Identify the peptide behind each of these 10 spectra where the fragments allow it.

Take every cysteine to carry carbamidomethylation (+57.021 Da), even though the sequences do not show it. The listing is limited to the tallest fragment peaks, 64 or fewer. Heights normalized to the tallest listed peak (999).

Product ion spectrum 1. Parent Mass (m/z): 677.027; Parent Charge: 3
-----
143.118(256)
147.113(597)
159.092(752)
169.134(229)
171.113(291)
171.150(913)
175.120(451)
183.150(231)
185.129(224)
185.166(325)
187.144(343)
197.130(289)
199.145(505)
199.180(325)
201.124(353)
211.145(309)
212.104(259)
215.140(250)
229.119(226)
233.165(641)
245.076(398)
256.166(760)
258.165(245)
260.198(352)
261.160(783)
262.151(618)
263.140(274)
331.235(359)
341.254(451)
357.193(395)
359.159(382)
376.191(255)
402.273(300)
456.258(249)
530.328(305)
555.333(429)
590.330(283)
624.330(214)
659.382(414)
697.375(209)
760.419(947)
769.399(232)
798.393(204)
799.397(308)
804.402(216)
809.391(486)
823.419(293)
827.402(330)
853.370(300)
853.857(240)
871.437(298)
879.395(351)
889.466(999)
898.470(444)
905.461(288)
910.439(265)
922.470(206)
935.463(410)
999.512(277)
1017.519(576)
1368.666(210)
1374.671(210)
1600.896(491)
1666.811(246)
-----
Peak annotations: y1 = 147.113; imm(W) = 159.092; a2 = 171.150; b2 = 199.145; b3 = 256.166; y2 = 260.198; y3 = 331.235; internal GIW = 357.193; internal QET = 359.159; y4 = 402.273; y5 = 530.328; b5 = 555.333; y6 = 659.382; y7 = 760.419; y8 = 889.466; b8 = 898.470; y9-H2O = 999.512; y9 = 1017.519; y12 = 1374.671
Candidate peptides:
1. VVGIWVDELQETEQAALK selected as M+1	near certain
Modified residues: none | Chemical formula: C91H146N22O30 | Explained intensity: 41% | Source protein: Protein transport protein SEC31 (SMACR_06728, A0A8S8ZL78) | Protein positions: 663-680 | Taxon: Sordaria macrospora | Observed mass: 2028.059 Da (M+1 peak)

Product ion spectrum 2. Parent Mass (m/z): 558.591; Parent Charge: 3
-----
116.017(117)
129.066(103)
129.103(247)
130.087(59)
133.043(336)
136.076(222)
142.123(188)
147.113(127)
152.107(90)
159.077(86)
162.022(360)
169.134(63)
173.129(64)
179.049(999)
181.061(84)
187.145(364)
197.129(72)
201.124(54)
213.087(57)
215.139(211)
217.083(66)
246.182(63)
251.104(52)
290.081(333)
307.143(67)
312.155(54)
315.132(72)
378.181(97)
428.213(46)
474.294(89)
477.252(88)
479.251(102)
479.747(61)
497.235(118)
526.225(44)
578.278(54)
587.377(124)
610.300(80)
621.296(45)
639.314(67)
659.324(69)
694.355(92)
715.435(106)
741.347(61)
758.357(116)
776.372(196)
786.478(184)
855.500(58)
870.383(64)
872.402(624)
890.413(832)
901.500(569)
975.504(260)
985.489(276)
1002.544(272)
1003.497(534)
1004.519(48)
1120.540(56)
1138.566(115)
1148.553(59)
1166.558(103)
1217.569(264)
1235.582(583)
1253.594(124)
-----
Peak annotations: imm(C(cam)) = 133.043; imm(Y) = 136.076; internal SL-CO = 173.129; y1 = 179.049; internal SL = 201.124; b2-H2O = 213.087; internal YS = 251.104; y2-H2O = 290.081; b5 = 526.225; y10 2+ = 610.300; b6-H2O = 621.296; b6 = 639.314; b7-H2O = 758.357; b7 = 776.372; b8-H2O = 872.402; b8 = 890.413; a9 = 975.504; b9-H2O = 985.489; b9 = 1003.497; a10 = 1138.566; y9 = 1148.553; b10 = 1166.558; b11-H2O = 1235.582; b11 = 1253.594
Candidate peptides:
1. ETSHALHNLYSLEC	near certain
Modified residues: only the fixed ones | Chemical formula: C71H108N20O25S | Explained intensity: 55% | Source protein: Pyruvate carboxylase (SMACR_05967, A0A8S8ZUM7) | Protein positions: 566-579 | Taxon: Sordaria macrospora | Observed mass: 1672.751 Da

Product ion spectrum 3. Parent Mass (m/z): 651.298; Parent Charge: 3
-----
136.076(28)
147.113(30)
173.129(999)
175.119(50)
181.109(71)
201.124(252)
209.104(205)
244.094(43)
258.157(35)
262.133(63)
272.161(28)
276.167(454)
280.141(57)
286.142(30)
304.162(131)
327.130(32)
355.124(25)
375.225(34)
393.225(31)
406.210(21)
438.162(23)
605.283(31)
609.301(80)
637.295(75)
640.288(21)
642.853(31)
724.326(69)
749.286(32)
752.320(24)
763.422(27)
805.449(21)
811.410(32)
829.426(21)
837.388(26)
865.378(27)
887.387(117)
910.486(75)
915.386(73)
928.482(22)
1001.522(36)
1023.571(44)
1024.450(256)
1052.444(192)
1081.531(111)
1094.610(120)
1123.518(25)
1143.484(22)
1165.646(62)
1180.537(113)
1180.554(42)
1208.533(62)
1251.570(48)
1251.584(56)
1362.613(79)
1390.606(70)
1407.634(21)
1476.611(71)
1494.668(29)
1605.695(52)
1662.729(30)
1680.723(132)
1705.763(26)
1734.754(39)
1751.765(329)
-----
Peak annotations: imm(Y) = 136.076; a2 = 173.129; y1 = 175.119; b2 = 201.124; internal DQ = 244.094; y2-H2O = 258.157; b3 = 272.161; y2 = 276.167; y5 = 609.301; y6 = 724.326; y7 = 887.387; y8 = 1024.450; y9 = 1123.518; y10 = 1180.537; y11 = 1251.570; y12-NH3 = 1362.613; y13 = 1494.668; y14-H2O = 1605.695; y15-H2O = 1662.729; y15 = 1680.723; y16-NH3 = 1734.754; y16 = 1751.765
Candidate peptides:
1. TVAGT(fo)DQAGVHYDFADTR	likely
Observed mass: 1950.872 Da

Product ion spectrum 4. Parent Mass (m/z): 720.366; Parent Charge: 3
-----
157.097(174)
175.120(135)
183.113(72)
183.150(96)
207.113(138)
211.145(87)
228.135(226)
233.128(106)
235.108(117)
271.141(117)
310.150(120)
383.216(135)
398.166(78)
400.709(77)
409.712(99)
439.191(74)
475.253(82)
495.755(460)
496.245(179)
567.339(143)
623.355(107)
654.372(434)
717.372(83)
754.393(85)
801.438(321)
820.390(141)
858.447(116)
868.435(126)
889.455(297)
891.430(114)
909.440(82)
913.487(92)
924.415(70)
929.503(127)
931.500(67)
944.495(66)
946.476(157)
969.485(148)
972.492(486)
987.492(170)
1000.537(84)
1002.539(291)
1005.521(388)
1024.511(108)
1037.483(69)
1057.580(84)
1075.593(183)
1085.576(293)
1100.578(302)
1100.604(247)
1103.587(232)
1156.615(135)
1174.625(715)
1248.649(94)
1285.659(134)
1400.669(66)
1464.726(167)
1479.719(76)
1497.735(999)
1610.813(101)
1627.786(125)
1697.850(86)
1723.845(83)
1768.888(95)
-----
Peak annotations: b2 = 157.097; b3 = 228.135; internal PDNA = 398.166; y4 = 475.253; y7 = 858.447; y8-H2O = 969.485; y8 = 987.492; y9 = 1100.578; y11 = 1285.659; y13-H2O = 1479.719; y13 = 1497.735; y14 = 1610.813; y15 = 1697.850; y16 = 1768.888
Candidate peptides:
1. GVAYASLPDNAIEHFVEQAK	near certain
Modified residues: none | Chemical formula: C97H147N25O31 | Explained intensity: 25% | Source protein: Pyruvate carboxylase (SMACR_05967, A0A8S8ZUM7) | Protein positions: 621-640 | Taxon: Sordaria macrospora | Observed mass: 2158.076 Da

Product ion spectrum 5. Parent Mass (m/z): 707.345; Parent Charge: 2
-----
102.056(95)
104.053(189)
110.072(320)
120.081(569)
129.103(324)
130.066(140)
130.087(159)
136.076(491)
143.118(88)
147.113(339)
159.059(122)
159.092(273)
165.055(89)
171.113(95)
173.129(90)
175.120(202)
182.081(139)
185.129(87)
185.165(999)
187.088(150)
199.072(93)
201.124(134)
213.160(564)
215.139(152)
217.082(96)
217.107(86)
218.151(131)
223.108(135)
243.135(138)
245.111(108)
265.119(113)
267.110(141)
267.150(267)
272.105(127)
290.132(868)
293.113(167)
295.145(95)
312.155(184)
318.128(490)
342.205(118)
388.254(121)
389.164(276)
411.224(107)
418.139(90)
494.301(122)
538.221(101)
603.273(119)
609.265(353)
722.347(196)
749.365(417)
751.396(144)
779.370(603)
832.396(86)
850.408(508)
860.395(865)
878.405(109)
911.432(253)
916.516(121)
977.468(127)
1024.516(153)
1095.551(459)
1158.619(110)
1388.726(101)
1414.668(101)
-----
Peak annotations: imm(E) = 102.056; imm(M) = 104.053; y1-H2O = 129.103; y1-NH3 = 130.087; imm(Y) = 136.076; y1 = 147.113; imm(W) = 159.092; y2-NH3 = 201.124; y2 = 218.151; a2 = 290.132; b2 = 318.128; b3 = 389.164; internal CQE = 418.139; y4 = 494.301; y6 = 751.396; y7 = 911.432; y8 = 1024.516; y9 = 1095.551
Candidate peptides:
1. MWALCQEYLAK selected as M+1	near certain
Modified residues: only the fixed ones | Chemical formula: C64H97N15O17S2 | Explained intensity: 34% | Source protein: Ankyrin repeat protein (SMACR_04900, A0A8S8ZRJ0) | Protein positions: 1707-1717 | Taxon: Sordaria macrospora | Observed mass: 1412.675 Da (M+1 peak)

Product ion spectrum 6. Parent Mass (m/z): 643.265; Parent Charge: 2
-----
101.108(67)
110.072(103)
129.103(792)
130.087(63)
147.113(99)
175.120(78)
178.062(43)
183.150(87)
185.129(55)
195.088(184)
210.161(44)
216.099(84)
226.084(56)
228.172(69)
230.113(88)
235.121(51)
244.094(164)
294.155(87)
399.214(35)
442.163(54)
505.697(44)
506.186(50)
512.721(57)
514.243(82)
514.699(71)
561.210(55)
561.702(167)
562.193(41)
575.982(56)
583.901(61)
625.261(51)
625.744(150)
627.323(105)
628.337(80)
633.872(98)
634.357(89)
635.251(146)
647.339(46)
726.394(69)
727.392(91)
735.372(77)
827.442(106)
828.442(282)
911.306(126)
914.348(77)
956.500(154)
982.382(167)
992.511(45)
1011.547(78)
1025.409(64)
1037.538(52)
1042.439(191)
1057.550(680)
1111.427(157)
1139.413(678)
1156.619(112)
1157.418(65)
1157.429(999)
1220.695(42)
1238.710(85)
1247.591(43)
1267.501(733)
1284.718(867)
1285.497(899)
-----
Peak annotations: imm(K) = 101.108; y1-H2O = 129.103; y1-NH3 = 130.087; y1 = 147.113; a2 = 216.099; b2-H2O = 226.084; b2 = 244.094; y9-H2O 2+ = 512.721; y6 = 647.339; b8 = 911.306; y9-NH3 = 1025.409; y9 = 1042.439; a10 = 1111.427; b10 = 1139.413
Candidate peptides:
1. NEVEEGQSVEK, carrying a calcium ion in place of two protons (+37.947 Da) at an undetermined site	long shot
Observed mass: 1284.515 Da

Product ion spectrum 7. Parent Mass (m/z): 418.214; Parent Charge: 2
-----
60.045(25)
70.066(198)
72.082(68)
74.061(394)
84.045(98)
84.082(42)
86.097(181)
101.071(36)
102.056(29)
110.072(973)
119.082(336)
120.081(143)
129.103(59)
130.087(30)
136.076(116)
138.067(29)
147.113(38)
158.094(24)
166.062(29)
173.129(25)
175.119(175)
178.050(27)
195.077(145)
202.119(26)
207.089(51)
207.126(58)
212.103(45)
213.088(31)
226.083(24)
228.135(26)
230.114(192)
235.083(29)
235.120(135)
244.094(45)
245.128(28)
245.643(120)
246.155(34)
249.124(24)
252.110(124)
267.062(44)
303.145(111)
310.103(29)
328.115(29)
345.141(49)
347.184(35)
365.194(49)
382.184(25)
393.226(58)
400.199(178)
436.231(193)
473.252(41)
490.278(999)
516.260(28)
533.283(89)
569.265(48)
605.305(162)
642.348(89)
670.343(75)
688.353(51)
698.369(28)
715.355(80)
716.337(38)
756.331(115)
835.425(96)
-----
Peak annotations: imm(P) = 70.066; imm(L/I) = 86.097; imm(H) = 110.072; imm(F) = 120.081; b2-NH3 = 235.083; b2 = 252.110; y2 = 303.145; b3-H2O = 347.184; b3 = 365.194; y3 = 400.199; b4 = 436.231; b5-NH3 = 516.260; b5 = 533.283; a6 = 642.348; b6 = 670.343; y6 = 698.369; precursor = 835.425
Candidate peptides:
1. HNLAPHF	very likely
Modified residues: none | Chemical formula: C39H54N12O9 | Explained intensity: 38% | Source protein: Biotin carboxylase (SMACR_09567, A0A8S8ZG96) | Protein positions: 19-25 | Taxon: Sordaria macrospora | Observed mass: 834.413 Da
Apparently also in the isolation window: TQDPFAR (2+, m/z 417.71): y1 = 175.119; b2 = 230.114; y2 = 246.155; b3 = 345.141; y3 = 393.226; y4 = 490.278; y5 = 605.305

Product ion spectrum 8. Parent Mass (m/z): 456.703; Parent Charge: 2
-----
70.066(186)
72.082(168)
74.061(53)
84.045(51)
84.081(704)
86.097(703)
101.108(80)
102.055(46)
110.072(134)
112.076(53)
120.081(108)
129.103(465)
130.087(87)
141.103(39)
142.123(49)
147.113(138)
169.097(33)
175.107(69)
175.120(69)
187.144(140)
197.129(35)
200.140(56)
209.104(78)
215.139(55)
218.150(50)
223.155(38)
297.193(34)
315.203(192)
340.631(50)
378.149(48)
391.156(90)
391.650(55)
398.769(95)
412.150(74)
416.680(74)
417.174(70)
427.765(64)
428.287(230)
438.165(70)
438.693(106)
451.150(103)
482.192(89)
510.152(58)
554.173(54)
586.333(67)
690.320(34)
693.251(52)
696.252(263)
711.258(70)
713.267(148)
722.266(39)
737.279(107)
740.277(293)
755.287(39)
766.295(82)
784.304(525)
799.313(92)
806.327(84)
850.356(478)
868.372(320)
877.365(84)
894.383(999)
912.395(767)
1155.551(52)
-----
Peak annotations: imm(P) = 70.066; imm(T) = 74.061; imm(K-NH3) = 84.081; imm(L/I) = 86.097; imm(K) = 101.108; y1-H2O = 129.103; y1-NH3 = 130.087; y1 = 147.113; a2 = 187.144; b2-H2O = 197.129; y2-H2O = 200.140; b2 = 215.139; y2 = 218.150; y3-H2O = 297.193; y3 = 315.203; y6-H2O 2+ = 340.631; y7-H2O 2+ = 391.156; y7-NH3 2+ = 391.650; b7 = 766.295; y7 = 799.313; precursor = 912.395
Candidate peptides:
1. ITTEDPAK with a calcium ion in place of two protons (+37.947 Da) (unlocalised)	likely
Observed mass: 911.391 Da

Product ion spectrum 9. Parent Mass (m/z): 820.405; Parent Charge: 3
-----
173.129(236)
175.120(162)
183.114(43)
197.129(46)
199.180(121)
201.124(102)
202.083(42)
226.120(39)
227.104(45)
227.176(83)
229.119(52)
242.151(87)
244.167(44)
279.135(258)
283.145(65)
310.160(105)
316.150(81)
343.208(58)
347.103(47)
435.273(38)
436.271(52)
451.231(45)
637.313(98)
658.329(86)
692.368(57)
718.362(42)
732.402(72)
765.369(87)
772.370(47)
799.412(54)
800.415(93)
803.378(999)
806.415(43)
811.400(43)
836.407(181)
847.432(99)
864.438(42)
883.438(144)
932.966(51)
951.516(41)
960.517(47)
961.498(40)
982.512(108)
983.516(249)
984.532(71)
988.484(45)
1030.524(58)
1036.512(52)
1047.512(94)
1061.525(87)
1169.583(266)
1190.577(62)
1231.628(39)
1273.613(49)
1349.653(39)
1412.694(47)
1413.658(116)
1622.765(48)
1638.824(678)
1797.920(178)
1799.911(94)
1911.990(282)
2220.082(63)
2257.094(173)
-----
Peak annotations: a2 = 173.129; y1 = 175.120; b2-H2O = 183.114; b2 = 201.124; y5 2+ = 310.160; b3 = 316.150; y3 = 343.208; internal DAC = 347.103; y12 2+ = 692.368; y6 = 732.402; y14 2+ = 806.415; y7 = 847.432; y8 = 960.517; y16 = 1797.920; y20 = 2257.094
Candidate peptides:
1. SIDACLADLDGTHKIDIFEPAR selected as M+2	near certain
Modified residues: only the fixed ones | Chemical formula: C106H169N29O36S | Explained intensity: 21% | Observed mass: 2458.193 Da (M+2 peak)

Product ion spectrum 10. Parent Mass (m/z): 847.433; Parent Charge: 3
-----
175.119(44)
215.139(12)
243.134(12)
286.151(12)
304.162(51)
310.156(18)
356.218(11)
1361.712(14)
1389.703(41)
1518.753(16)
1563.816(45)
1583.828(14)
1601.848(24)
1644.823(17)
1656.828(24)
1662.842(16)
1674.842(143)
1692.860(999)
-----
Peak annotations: none
Candidate peptides: unassigned
Observed mass: 2539.277 Da

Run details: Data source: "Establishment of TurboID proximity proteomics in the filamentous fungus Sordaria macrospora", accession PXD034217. Organism(s): Sordaria macrospora. Mycelium ground in liquid nitrogen, lysed, SDS-denatured; biotinylated proteins enriched on Strep-Tactin Sepharose, short SDS-PAGE, in-gel trypsin digest, C18 StageTips; nanoLC C18 50 cm, Q Exactive HF, HCD, label-free quantification (MaxQuant). Digestion was done with trypsin. The experiment used Q Exactive HF as its mass spectrometer. Processing: isotope clusters collapsed and converted to charge 1; other peaks left as measured.